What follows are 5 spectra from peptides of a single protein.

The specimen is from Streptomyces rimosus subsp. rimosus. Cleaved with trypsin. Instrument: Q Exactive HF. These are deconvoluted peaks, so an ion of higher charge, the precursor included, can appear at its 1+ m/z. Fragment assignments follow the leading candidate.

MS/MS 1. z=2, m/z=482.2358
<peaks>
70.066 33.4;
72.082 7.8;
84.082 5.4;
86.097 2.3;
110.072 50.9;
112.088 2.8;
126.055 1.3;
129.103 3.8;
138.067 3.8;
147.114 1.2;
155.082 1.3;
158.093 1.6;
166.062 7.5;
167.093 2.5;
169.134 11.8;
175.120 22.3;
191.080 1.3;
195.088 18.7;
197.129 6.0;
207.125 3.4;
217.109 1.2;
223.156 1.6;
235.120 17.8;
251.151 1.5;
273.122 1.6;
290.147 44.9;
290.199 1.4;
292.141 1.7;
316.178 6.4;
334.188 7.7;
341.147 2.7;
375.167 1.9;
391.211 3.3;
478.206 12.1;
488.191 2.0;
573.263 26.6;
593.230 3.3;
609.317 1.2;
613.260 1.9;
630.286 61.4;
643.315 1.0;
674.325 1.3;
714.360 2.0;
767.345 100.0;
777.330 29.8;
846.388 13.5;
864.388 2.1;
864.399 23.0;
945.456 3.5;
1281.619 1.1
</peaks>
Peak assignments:
ion	m/z
imm(P)	70.07
imm(V)	72.08
imm(H)	110.07
imm(R-NH3)	112.09
int(GP)	155.08
y1-NH3	158.09
int(HG-CO)	167.09
a2	169.13
y1	175.12
int(HG)	195.09
b2	197.13
int(PH-CO)	207.13
int(PH)	235.12
y2-NH3	273.12
y2	290.15
int(PHG)	292.14
b3-H2O	316.18
b3	334.19
int(GPAD)	341.15
y7-H2O^2+	375.17
b4	391.21
y5	573.26
y6-NH3	613.26
y6	630.29
b7	674.33
y7	767.35
y8-H2O	846.39
y8	864.40
Suggested sequence: VPHGPADDR - 99%

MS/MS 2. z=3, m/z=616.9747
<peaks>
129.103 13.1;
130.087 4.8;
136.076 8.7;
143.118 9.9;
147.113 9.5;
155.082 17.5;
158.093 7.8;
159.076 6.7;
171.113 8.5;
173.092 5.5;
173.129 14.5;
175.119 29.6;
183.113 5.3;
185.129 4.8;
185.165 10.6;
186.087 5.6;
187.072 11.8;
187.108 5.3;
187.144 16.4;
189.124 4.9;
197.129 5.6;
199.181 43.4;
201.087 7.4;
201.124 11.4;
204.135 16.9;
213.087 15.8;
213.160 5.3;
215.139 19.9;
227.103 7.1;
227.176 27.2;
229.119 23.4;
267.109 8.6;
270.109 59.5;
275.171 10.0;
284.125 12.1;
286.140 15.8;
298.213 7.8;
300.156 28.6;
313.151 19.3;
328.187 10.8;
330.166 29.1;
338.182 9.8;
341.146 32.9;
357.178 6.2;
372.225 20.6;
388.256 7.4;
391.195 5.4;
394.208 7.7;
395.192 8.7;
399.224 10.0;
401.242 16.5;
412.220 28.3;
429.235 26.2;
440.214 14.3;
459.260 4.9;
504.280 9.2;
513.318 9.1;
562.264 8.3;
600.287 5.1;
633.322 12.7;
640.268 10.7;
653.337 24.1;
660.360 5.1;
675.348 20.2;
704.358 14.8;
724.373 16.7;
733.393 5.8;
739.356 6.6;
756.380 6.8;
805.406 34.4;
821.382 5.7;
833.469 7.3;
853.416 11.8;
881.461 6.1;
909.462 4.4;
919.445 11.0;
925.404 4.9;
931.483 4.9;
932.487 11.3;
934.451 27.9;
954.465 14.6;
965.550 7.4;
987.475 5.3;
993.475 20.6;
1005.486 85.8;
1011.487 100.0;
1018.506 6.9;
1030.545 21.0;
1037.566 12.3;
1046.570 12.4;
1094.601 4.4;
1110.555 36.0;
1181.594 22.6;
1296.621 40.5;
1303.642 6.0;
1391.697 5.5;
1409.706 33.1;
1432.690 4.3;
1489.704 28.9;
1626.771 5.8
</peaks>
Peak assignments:
ion	m/z
y1-H2O	129.10
y1-NH3	130.09
y1	147.11
b2	155.08
y2-NH3	187.11
y2	204.14
b3	270.11
y3	275.17
int(PDA)	284.13
int(DAV)	286.14
int(IDA)	300.16
a4	313.15
int(VID)	328.19
b4	341.15
y4	372.23
int(DAVI)	399.22
a5	412.22
b5	440.21
y5	459.26
y7	653.34
y8	724.37
b8	739.36
y9	853.42
y10	954.47
y11-H2O	993.48
y11	1011.49
y12	1110.56
y13	1181.59
y14	1296.62
y15-H2O	1391.70
y15	1409.71
Suggested sequence: GPDAVIDAVGTEAHGSPAGK - 99%

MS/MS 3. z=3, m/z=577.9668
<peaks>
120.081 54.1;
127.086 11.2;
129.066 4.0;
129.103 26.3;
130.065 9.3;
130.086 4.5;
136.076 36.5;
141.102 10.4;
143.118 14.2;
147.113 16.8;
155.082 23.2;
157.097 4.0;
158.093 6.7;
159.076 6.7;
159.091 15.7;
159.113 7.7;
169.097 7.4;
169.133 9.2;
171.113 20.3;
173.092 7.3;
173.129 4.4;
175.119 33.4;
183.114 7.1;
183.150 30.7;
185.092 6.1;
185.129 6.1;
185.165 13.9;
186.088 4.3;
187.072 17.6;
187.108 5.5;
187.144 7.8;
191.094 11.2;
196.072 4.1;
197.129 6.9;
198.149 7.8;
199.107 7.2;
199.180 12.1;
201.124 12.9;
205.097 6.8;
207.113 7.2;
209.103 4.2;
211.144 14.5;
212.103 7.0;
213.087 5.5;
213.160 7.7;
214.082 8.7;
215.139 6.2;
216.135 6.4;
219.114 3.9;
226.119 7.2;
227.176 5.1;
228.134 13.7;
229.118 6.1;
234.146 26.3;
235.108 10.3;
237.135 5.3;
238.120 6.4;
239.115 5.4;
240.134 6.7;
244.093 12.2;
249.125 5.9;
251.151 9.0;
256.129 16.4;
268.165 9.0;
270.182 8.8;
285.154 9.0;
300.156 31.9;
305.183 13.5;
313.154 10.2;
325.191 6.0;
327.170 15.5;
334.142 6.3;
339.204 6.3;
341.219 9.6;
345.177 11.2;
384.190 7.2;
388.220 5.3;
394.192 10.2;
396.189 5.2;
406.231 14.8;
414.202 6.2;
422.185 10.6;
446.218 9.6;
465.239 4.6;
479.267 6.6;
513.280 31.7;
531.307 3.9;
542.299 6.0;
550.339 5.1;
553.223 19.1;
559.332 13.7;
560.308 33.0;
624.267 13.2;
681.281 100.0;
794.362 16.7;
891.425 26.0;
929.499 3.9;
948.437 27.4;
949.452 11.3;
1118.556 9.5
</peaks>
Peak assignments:
ion	m/z
y1-NH3	158.09
y1	175.12
b3-H2O	214.08
int(GLG)	228.13
int(LGP)	268.17
int(VAV)	270.18
b4-H2O	313.15
int(GLGP)	325.19
int(PIGA)	339.20
int(AVLG)	341.22
int(SSVA)	345.18
b5-H2O	384.19
y3	422.19
y8^2+	446.22
y4	553.22
y5	624.27
y6	681.28
y7	794.36
y8	891.43
y9	948.44
y11	1118.56
Suggested sequence: GSSVAVLGLGPIGAMSC(cam)R - 99%

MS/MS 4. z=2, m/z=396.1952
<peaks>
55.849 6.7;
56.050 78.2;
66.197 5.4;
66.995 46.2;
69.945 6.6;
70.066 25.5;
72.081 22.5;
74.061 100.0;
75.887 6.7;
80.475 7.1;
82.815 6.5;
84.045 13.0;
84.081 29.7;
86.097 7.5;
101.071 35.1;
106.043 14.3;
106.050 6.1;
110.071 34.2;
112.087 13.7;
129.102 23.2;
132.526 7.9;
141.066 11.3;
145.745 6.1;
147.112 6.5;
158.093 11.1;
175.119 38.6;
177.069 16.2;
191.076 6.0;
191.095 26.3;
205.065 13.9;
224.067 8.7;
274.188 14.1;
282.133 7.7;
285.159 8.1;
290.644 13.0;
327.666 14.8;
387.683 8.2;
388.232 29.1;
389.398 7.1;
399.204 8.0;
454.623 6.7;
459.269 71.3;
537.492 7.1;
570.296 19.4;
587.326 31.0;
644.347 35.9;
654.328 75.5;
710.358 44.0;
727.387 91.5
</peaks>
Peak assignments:
ion	m/z
imm(V)	72.08
imm(Q-NH3)	84.05
imm(Q)	101.07
imm(R-NH3)	112.09
b2-CH4SO	141.07
y1-NH3	158.09
y1	175.12
a2	177.07
b2	205.07
y2	274.19
int(ANV)	285.16
prec-NH3^2+	387.68
y3	388.23
y4	459.27
y5-NH3	570.30
y5	587.33
y6	644.35
Suggested sequence: M(ox)GQANVR - 99%

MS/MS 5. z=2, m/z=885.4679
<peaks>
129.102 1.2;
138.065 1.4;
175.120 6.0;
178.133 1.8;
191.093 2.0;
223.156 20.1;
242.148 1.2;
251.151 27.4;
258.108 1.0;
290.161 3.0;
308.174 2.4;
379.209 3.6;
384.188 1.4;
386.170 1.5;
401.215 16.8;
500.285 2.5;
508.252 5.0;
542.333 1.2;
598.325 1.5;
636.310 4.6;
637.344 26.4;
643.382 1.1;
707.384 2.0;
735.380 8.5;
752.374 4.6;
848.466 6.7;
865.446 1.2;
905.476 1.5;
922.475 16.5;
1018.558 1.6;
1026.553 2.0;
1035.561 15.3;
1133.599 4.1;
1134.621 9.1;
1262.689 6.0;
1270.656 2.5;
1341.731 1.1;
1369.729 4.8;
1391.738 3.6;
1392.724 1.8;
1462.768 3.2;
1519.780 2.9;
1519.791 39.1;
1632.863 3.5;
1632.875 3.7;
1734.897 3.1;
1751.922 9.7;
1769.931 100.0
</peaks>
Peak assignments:
ion	m/z
y1	175.12
a2	223.16
int(LGA)	242.15
b2	251.15
int(EQ)	258.11
b3-H2O	290.16
b3	308.17
b4	379.21
y3-NH3	384.19
int(GAEQ)	386.17
y3	401.22
y4	500.29
b5	508.25
b6	636.31
y5	637.34
a7	707.38
b7	735.38
y6	752.37
b8	848.47
y8	922.48
y9	1035.56
b11	1133.60
y10	1134.62
y11	1262.69
b12	1270.66
a13	1341.73
b13	1369.73
y12	1391.74
y13	1462.77
y14	1519.79
y15	1632.88
prec	1769.93
Suggested sequence: HLGAEQVIGIDHVPER - 99%

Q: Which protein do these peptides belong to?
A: Formaldehyde dismutase (fdm1, A0ABY3YVS7).

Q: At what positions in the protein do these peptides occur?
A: VPHGPADDR (148-156), GSSVAVLGLGPIGAMSCR (179-196), HLGAEQVIGIDHVPER (200-215), GPDAVIDAVGTEAHGSPAGK (250-269), MGQANVR (338-344).

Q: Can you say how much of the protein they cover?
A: Out of 396 residues, 70; that is 18%.